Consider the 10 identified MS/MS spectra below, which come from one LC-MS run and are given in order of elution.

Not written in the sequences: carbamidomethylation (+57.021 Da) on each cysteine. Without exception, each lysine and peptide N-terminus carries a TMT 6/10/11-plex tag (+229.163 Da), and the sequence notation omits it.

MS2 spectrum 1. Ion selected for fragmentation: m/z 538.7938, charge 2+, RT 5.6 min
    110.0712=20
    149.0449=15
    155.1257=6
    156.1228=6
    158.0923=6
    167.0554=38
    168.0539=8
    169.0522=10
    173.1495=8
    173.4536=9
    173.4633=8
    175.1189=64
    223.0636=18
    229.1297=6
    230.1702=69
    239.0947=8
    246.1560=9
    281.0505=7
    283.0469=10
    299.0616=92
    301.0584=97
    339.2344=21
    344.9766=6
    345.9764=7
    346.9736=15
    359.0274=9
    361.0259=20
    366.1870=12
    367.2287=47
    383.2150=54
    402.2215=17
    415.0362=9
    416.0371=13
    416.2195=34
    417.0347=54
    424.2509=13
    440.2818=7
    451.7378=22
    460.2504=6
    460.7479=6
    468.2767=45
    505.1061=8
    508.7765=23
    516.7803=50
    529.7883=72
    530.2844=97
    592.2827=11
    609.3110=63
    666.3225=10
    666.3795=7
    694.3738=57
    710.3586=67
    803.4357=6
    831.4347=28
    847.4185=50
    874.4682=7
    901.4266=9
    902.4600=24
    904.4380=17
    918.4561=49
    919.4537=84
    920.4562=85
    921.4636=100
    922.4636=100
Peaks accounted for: 110.0712 (immonium H); 158.0923 (y1-NH3); 175.1189 (y1); 229.1297 (y2-NH3); 230.1702 (whole tag); 246.1560 (y2); 339.2344 (a1); 366.1870 (y3-NH3); 367.2287 (b1); 383.2150 (y3); 416.2195 (b5²⁺); 440.2818 (a2); 451.7378 (b6²⁺); 468.2767 (b2); 529.7883 (precursor-H2O²⁺); 530.2844 (precursor-NH3²⁺); 592.2827 (y5-NH3); 609.3110 (y5); 666.3795 (a4); 694.3738 (b4); 710.3586 (y6); 803.4357 (a5); 831.4347 (b5); 874.4682 (a6); 902.4600 (b6)
Top candidate: HTPEHAR (confidence 0.98)

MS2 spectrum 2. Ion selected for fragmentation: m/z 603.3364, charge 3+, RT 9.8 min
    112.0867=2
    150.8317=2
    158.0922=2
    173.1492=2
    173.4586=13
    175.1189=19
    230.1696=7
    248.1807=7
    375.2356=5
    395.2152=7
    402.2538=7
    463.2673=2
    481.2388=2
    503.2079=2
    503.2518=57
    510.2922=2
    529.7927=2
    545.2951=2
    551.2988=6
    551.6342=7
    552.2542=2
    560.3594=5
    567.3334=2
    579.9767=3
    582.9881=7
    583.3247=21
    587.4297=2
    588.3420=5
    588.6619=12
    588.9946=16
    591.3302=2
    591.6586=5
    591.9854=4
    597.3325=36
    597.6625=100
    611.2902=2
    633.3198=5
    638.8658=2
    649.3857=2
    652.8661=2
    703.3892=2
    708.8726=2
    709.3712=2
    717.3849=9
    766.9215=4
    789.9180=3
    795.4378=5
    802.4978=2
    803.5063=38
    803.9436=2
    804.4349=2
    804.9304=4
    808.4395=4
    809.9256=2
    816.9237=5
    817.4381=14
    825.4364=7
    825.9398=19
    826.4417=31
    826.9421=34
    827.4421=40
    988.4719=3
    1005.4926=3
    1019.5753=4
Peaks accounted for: 112.0867 (immonium R-NH3); 158.0922 (y1-NH3); 175.1189 (y1); 230.1696 (whole tag); 375.2356 (y3); 395.2152 (y6²⁺); 402.2538 (b3²⁺); 503.2518 (y8²⁺); 510.2922 (b5²⁺); 552.2542 (y9-NH3²⁺); 587.4297 (b1); 588.3420 (b6²⁺); 597.3325 (precursor-H2O³⁺); 597.6625 (precursor-NH3³⁺); 611.2902 (y10²⁺); 633.3198 (y5); 652.8661 (b7²⁺); 708.8726 (b8-NH3²⁺); 709.3712 (b8-NH3²⁺ 13C); 717.3849 (b8²⁺); 766.9215 (b9²⁺); 803.5063 (b3); 808.4395 (b10-H2O²⁺); 817.4381 (b10²⁺); 988.4719 (y8-NH3); 1005.4926 (y8); 1019.5753 (b5)
Top candidate: KTDSEREEVTR (confidence 0.99)

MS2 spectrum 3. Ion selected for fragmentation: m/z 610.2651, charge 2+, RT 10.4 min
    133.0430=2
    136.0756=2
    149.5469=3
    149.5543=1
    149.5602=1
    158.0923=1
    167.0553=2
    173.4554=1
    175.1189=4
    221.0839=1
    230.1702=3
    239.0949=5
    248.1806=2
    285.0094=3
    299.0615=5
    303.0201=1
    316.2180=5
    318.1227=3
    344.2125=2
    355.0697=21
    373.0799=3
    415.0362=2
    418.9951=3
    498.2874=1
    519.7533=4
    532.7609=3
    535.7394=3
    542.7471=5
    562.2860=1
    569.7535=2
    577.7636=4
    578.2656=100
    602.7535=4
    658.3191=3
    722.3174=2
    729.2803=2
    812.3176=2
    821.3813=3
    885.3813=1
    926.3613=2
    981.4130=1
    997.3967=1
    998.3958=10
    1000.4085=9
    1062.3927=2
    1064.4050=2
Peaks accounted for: 133.0430 (immonium C(cam)); 136.0756 (immonium Y); 158.0923 (y1-NH3); 175.1189 (y1); 230.1702 (whole tag); 316.2180 (a1); 318.1227 (y2-NH3); 344.2125 (b1); 498.2874 (b3-CH4SO); 562.2860 (b3); 578.2656 (precursor-CH4SO²⁺); 658.3191 (b4-CH4SO); 722.3174 (b4); 729.2803 (y5); 812.3176 (y6-CH4SO); 821.3813 (b5-CH4SO); 885.3813 (b5); 981.4130 (b6-CH4SO)
Top candidate: NM[Oxidation]ACYCR (confidence 0.90)

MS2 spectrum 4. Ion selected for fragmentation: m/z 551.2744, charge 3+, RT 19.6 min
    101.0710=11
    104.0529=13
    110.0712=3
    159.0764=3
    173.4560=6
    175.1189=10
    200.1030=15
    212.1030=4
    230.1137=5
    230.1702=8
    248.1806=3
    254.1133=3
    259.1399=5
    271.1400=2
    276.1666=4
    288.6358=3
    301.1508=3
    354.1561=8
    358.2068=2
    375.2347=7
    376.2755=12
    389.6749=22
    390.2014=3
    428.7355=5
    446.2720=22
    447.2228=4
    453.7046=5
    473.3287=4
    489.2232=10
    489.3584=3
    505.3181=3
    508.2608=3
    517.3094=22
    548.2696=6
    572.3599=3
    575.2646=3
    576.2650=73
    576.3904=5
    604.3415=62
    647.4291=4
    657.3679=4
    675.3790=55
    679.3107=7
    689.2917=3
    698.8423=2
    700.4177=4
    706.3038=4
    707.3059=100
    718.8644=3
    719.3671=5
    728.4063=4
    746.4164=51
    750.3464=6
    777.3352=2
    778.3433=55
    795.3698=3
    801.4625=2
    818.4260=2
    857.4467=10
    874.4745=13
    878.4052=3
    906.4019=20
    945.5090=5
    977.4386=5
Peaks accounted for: 101.0710 (immonium Q); 104.0529 (immonium M); 159.0764 (int. AS); 175.1189 (y1); 200.1030 (int. AQ); 212.1030 (int. AAS-H2O); 230.1137 (int. AAS); 230.1702 (whole tag); 259.1399 (y2-NH3); 271.1400 (int. AQA); 276.1666 (y2); 301.1508 (int. AASA); 358.2068 (y3-NH3); 375.2347 (y3); 390.2014 (b1); 428.7355 (y9-H2O²⁺); 446.2720 (y4); 447.2228 (b2); 517.3094 (y5); 548.2696 (a3); 576.2650 (b3); 604.3415 (y6); 657.3679 (y7-H2O); 675.3790 (y7); 679.3107 (a4); 689.2917 (b4-H2O); 707.3059 (b4); 728.4063 (y8-H2O); 746.4164 (y8); 750.3464 (a5); 778.3433 (b5); 857.4467 (y9-NH3); 874.4745 (y9); 878.4052 (a6); 906.4019 (b6); 945.5090 (y10); 977.4386 (b7)
Top candidate: CGEMAQAASAAVTR (confidence 0.99)

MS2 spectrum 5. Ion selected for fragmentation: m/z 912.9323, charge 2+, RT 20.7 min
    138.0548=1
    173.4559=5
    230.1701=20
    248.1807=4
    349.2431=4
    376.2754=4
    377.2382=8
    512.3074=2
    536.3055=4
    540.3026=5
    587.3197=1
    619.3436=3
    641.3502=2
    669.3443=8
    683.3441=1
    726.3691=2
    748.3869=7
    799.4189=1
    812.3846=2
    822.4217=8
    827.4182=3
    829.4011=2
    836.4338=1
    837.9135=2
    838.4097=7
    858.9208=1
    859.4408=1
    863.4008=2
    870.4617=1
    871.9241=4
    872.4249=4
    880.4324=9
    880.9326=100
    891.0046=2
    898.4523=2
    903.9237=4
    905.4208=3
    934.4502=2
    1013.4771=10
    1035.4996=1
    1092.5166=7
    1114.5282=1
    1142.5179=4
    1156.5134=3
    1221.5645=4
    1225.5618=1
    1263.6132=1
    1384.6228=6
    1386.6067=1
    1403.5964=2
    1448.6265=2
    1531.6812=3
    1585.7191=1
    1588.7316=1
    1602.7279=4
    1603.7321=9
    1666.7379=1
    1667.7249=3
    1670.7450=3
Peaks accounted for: 230.1701 (whole tag); 349.2431 (a1); 376.2754 (y1); 377.2382 (b1); 512.3074 (a2); 536.3055 (y2); 540.3026 (b2); 619.3436 (y3-CH4SO); 641.3502 (a3); 669.3443 (b3); 683.3441 (y3); 726.3691 (b4); 748.3869 (y4-CH4SO); 799.4189 (a5); 812.3846 (y4); 827.4182 (b5); 870.4617 (a6); 880.4324 (b6-H2O); 880.9326 (precursor-CH4SO²⁺); 898.4523 (b6); 903.9237 (precursor-H2O²⁺); 934.4502 (y6-CH4SO); 1013.4771 (b7); 1035.4996 (y7-CH4SO); 1092.5166 (y8-CH4SO); 1114.5282 (a8); 1142.5179 (b8); 1156.5134 (y8); 1221.5645 (y9-CH4SO); 1225.5618 (b9-CH4SO); 1384.6228 (y10-CH4SO); 1448.6265 (y10)
Top candidate: FYEGTADEM[Oxidation]CK (confidence 0.99)

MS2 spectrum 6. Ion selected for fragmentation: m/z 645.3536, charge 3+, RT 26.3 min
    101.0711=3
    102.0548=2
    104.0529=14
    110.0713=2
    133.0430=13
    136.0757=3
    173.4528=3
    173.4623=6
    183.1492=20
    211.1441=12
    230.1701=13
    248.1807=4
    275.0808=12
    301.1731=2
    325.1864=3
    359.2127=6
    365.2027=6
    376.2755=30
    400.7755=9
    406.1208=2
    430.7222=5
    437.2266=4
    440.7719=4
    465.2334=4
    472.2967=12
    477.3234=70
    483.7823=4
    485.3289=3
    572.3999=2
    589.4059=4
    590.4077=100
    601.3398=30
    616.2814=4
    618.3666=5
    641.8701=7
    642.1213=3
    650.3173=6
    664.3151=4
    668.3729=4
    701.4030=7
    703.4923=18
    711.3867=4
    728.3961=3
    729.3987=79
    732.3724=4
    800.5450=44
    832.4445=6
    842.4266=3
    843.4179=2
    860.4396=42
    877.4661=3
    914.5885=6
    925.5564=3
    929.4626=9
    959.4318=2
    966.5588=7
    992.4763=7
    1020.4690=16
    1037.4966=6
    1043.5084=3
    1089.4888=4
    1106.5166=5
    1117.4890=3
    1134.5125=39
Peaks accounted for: 101.0711 (immonium Q); 102.0548 (immonium E); 104.0529 (immonium M); 133.0430 (immonium C(cam)); 183.1492 (int. PI-CO); 211.1441 (int. PI); 230.1701 (whole tag); 275.0808 (int. CN); 325.1864 (int. NPI); 359.2127 (b1); 376.2755 (y1); 400.7755 (y5²⁺); 406.1208 (int. MCN); 472.2967 (b2); 477.3234 (y2); 572.3999 (y3-H2O); 590.4077 (y3); 601.3398 (b3); 701.4030 (a4); 703.4923 (y4); 711.3867 (b4-H2O); 729.3987 (b4); 800.5450 (y5); 832.4445 (a5); 842.4266 (b5-H2O); 843.4179 (b5-NH3); 860.4396 (b5); 914.5885 (y6); 992.4763 (a6); 1020.4690 (b6); 1106.5166 (a7); 1117.4890 (b7-NH3); 1134.5125 (b7)
Top candidate: ELEQMCNPIITK (confidence 0.99)

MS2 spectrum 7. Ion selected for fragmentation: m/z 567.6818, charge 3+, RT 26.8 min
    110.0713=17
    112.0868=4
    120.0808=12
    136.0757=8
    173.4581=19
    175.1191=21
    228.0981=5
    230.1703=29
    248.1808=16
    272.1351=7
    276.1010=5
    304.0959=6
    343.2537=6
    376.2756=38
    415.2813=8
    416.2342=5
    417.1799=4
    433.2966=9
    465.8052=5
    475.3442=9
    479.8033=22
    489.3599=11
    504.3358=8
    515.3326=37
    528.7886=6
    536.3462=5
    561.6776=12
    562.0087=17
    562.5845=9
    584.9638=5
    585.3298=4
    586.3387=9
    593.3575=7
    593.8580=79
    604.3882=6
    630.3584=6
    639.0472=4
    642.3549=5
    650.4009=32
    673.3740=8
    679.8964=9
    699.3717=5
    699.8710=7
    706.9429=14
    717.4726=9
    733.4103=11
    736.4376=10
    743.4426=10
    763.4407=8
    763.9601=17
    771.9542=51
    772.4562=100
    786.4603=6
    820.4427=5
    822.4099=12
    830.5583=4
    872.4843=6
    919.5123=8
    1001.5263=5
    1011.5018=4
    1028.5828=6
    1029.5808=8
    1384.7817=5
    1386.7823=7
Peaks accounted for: 112.0868 (immonium R-NH3); 175.1191 (y1); 230.1703 (whole tag); 272.1351 (y2-NH3); 343.2537 (b1); 415.2813 (b3²⁺); 479.8033 (b4²⁺); 515.3326 (y4); 536.3462 (b5²⁺); 561.6776 (precursor-H2O³⁺); 562.0087 (precursor-NH3³⁺); 593.8580 (b6²⁺); 630.3584 (y5); 650.4009 (b7²⁺); 679.8964 (y9²⁺); 706.9429 (b8²⁺); 743.4426 (y6); 763.9601 (b9²⁺); 872.4843 (y7); 1001.5263 (y8)
Top candidate: LKEEIDLLNR (confidence 0.99)

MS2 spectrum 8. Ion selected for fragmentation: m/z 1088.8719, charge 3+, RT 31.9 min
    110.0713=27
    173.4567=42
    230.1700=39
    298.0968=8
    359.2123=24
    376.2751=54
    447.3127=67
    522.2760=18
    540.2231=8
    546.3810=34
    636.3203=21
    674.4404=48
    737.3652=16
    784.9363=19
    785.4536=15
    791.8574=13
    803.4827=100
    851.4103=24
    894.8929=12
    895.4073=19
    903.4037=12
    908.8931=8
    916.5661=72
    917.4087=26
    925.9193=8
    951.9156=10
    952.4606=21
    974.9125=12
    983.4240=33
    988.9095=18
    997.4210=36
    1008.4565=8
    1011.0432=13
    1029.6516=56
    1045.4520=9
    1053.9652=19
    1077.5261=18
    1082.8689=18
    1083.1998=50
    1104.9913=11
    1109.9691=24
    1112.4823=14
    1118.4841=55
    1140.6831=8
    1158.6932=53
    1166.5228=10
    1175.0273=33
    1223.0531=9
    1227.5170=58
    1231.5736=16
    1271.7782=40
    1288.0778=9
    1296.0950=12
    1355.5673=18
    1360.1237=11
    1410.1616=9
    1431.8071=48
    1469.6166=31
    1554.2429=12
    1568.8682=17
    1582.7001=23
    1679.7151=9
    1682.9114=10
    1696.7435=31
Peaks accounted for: 110.0713 (immonium H); 230.1700 (whole tag); 298.0968 (int. HC); 359.2123 (b1); 376.2751 (y1); 447.3127 (y2); 522.2760 (b2); 540.2231 (int. HCLE); 546.3810 (y3); 636.3203 (b3); 674.4404 (y4); 737.3652 (b4); 784.9363 (y11²⁺); 803.4827 (y5); 851.4103 (b5); 908.8931 (b13-NH3²⁺); 916.5661 (y6); 917.4087 (b13²⁺); 952.4606 (b6); 988.9095 (b14-NH3²⁺); 997.4210 (b14²⁺); 1011.0432 (y15-NH3²⁺); 1029.6516 (y7); 1045.4520 (b15-NH3²⁺); 1053.9652 (b15²⁺); 1082.8689 (precursor-H2O³⁺); 1083.1998 (precursor-NH3³⁺); 1109.9691 (b16-NH3²⁺); 1112.4823 (b7); 1118.4841 (b16²⁺); 1140.6831 (y8-H2O); 1158.6932 (y8); 1166.5228 (b17-NH3²⁺); 1175.0273 (b17²⁺); 1223.0531 (b18-NH3²⁺); 1227.5170 (b8); 1231.5736 (b18²⁺); 1271.7782 (y9); 1296.0950 (b19²⁺); 1355.5673 (b9); 1360.1237 (b20²⁺); 1431.8071 (y10); 1469.6166 (b10); 1568.8682 (y11); 1582.7001 (b11); 1679.7151 (b12-NH3); 1682.9114 (y12); 1696.7435 (b12)
Top candidate: EYNTNTCDQNLNHCLELIEQVAK (confidence 0.99)

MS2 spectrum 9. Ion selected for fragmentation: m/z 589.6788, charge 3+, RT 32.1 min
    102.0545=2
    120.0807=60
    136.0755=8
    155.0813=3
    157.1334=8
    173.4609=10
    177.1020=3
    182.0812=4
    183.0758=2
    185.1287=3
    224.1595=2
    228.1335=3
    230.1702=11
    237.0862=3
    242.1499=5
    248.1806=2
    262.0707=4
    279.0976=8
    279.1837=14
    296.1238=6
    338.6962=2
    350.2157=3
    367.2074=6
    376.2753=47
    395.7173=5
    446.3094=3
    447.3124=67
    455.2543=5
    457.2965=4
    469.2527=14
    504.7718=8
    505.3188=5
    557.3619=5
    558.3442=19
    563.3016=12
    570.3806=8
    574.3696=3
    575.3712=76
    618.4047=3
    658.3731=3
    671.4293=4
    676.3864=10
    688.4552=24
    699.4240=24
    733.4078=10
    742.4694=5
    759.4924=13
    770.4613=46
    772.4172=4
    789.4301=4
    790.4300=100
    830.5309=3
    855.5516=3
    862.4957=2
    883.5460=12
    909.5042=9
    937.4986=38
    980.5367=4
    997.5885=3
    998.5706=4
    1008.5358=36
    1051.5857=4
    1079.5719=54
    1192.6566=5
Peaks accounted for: 102.0545 (immonium E); 120.0807 (immonium F); 157.1334 (int. AI-CO); 185.1287 (int. AI); 224.1595 (y2²⁺); 228.1335 (int. LGG); 230.1702 (whole tag); 242.1499 (int. IQ); 376.2753 (y1); 447.3124 (y2); 557.3619 (y3-H2O); 558.3442 (y3-NH3); 563.3016 (b3); 575.3712 (y3); 658.3731 (b4-H2O); 671.4293 (y4-NH3); 676.3864 (b4); 688.4552 (y4); 733.4078 (b5); 742.4694 (y5-NH3); 759.4924 (y5); 772.4172 (b6-H2O); 790.4300 (b6); 830.5309 (y6); 909.5042 (a7); 937.4986 (b7); 980.5367 (a8); 1008.5358 (b8); 1079.5719 (b9); 1192.6566 (b10)
Top candidate: FGELGGFAAIQAK (confidence 0.99)

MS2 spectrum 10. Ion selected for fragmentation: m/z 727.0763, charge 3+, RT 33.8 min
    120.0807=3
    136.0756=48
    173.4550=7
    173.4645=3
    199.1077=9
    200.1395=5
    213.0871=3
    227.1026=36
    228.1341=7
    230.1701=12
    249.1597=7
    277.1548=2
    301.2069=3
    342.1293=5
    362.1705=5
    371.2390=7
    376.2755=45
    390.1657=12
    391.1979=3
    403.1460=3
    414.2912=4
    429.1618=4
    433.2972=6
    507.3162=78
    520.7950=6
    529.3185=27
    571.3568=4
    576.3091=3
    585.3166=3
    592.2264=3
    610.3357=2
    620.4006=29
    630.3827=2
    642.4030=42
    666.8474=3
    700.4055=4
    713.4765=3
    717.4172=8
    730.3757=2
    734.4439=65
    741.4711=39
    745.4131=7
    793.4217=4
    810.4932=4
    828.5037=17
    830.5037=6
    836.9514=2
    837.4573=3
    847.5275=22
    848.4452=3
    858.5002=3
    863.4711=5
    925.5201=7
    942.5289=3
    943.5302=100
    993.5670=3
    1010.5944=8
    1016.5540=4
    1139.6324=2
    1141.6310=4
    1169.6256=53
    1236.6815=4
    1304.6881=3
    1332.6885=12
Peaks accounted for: 136.0756 (immonium Y); 199.1077 (int. PE-CO); 200.1395 (int. IN-CO); 213.0871 (int. DP); 227.1026 (int. PE); 228.1341 (int. IN); 230.1701 (whole tag); 249.1597 (int. YI-CO); 277.1548 (int. YI); 301.2069 (b1); 342.1293 (int. DPE); 376.2755 (y1); 390.1657 (int. PEY); 391.1979 (int. YIN); 414.2912 (b2); 429.1618 (int. SDPE); 507.3162 (y2); 529.3185 (b3); 610.3357 (y8-NH3²⁺); 620.4006 (y3); 642.4030 (b4); 713.4765 (a5); 717.4172 (y4-NH3); 730.3757 (int. PEYINL); 734.4439 (y4); 741.4711 (b5); 810.4932 (b6-H2O); 828.5037 (b6); 830.5037 (y5-NH3); 847.5275 (y5); 925.5201 (b7-H2O); 943.5302 (b7); 993.5670 (y6-NH3); 1010.5944 (y6); 1139.6324 (y7); 1141.6310 (a9); 1169.6256 (b9); 1236.6815 (y8); 1304.6881 (a10); 1332.6885 (b10)
Top candidate: ALDLVSDPEYINLMK (confidence 0.99)

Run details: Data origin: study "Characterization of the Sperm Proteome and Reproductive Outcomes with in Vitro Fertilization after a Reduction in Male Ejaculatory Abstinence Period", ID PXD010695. Sample organism: Homo sapiens. Experimental condition: material: sperm from semen; clinical group: normal. The digesting enzyme was trypsin. Acquired on Orbitrap Fusion with HCD.